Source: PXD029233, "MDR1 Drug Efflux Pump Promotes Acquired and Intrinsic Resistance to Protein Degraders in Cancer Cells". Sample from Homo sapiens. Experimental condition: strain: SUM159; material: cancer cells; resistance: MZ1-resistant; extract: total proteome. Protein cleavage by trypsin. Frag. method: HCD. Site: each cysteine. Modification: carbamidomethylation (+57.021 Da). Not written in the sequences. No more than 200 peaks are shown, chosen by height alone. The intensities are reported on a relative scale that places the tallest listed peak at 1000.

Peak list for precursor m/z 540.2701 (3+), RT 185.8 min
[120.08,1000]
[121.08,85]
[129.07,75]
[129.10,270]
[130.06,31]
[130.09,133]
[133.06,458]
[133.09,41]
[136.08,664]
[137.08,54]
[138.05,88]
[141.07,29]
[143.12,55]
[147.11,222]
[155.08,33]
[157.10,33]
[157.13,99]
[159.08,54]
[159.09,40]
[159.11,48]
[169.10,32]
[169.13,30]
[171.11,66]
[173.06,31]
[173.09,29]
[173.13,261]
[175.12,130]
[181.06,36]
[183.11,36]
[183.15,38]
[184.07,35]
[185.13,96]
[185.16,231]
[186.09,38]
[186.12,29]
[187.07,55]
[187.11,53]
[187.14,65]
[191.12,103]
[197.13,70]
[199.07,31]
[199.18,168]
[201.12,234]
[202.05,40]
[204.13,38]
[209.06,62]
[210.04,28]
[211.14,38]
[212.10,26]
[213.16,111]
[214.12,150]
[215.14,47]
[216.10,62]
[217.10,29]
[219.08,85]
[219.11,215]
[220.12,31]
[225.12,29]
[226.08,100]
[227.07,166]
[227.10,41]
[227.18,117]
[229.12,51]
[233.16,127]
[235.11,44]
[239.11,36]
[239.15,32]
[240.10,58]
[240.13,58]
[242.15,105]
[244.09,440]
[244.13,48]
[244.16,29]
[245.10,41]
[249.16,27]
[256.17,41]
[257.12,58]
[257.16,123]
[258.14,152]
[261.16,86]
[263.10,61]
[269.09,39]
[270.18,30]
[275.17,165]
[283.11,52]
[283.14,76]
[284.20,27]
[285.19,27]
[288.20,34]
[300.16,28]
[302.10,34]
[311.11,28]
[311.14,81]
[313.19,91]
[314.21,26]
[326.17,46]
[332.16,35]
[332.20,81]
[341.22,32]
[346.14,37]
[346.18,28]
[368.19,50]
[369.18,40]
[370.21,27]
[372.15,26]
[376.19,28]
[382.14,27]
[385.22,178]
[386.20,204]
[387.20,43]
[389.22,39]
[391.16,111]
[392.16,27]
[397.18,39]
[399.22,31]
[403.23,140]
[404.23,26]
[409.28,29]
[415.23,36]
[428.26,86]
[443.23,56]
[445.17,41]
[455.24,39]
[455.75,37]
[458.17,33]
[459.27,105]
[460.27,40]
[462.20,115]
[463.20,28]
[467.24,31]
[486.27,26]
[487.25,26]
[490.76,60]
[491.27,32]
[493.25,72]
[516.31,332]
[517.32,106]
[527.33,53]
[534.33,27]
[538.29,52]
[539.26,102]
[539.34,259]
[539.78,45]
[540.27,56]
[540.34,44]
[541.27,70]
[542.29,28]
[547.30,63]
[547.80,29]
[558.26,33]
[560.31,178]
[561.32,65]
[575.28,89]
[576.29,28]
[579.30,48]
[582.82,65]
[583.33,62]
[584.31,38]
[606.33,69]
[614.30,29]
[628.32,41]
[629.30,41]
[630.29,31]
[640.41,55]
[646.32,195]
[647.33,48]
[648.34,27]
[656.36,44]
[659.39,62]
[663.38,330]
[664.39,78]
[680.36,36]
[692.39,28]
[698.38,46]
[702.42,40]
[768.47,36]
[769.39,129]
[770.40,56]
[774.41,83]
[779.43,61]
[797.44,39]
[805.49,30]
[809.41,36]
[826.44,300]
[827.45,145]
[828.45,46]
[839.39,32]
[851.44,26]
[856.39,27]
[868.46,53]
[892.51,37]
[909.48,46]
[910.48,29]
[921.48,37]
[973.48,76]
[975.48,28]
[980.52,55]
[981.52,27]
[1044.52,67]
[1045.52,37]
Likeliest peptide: DQFALAM[Oxidation]YFIQQK [99%]
Mods: oxidation on M7; Chemical formula: C75H111N17O21S; Calculated mass: 1617.7861 Da; Error: +1.5 ppm; Share of listed intensity explained: 53%; Organism: Homo sapiens; Order not shown by the fragments: D1-Q2
Fragment matches: 120.08 is imm(F) | 121.08 is imm(F) M+1 | 129.10 is y_1-H2O | 130.09 is y_1-NH3 | 136.08 is imm(Y) | 137.08 is imm(Y) M+1 | 147.11 is y_1 | 157.13 is int. AL-CO | 185.13 is int. AL | 191.12 is int. FA-CO | 216.10 is a_2 | 219.08 is int. AM[Oxidation] | 219.11 is int. FA | 220.12 is int. FA M+1 | 226.08 is b_2-H2O | 227.07 is b_2-NH3 | 233.16 is int. FI-CO | 242.15 is int. IQ | 244.09 is b_2 | 245.10 is b_2 M+1 | 256.17 is int. ALA | 257.12 is int. QQ | 257.16 is y_2-H2O | 258.14 is y_2-NH3 | 261.16 is int. FI | 275.17 is y_2 | 283.11 is int. M[Oxidation]Y-CO | 283.14 is int. YF-CO | 311.11 is int. M[Oxidation]Y | 311.14 is int. YF | 332.16 is int. LAM[Oxidation] | 332.20 is y_5++ | 370.21 is int. IQQ | 382.14 is int. AM[Oxidation]Y | 385.22 is y_3-H2O | 386.20 is y_3-NH3 | 387.20 is y_3-NH3 M+1 | 389.22 is int. FIQ | 391.16 is b_3 | 392.16 is b_3 M+1 | 403.23 is y_3 | 404.23 is y_3 M+1 | 445.17 is b_4-NH3 | 455.24 is y_7-CH4SO++ | 455.75 is y_7-CH4SO++ M+1 | 458.17 is int. M[Oxidation]YF | 462.20 is b_4 | 463.20 is b_4 M+1 | 487.25 is y_7++ | 516.31 is y_4 | 517.32 is y_4 M+1 | 540.27 is precursor+++ | 547.30 is y_9-CH4SO++ | 547.80 is y_9-CH4SO++ M+1 | 558.26 is b_5-NH3 | 575.28 is b_5 | 579.30 is y_9++ | 646.32 is b_6 | 647.33 is b_6 M+1 | 663.38 is y_5 | 664.39 is y_5 M+1 | 826.44 is y_6 | 827.45 is y_6 M+1 | 828.45 is y_6 M+2 | 909.48 is y_7-CH4SO | 910.48 is y_7-CH4SO M+1 | 973.48 is y_7 | 980.52 is y_8-CH4SO | 981.52 is y_8-CH4SO M+1 | 1044.52 is y_8 | 1045.52 is y_8 M+1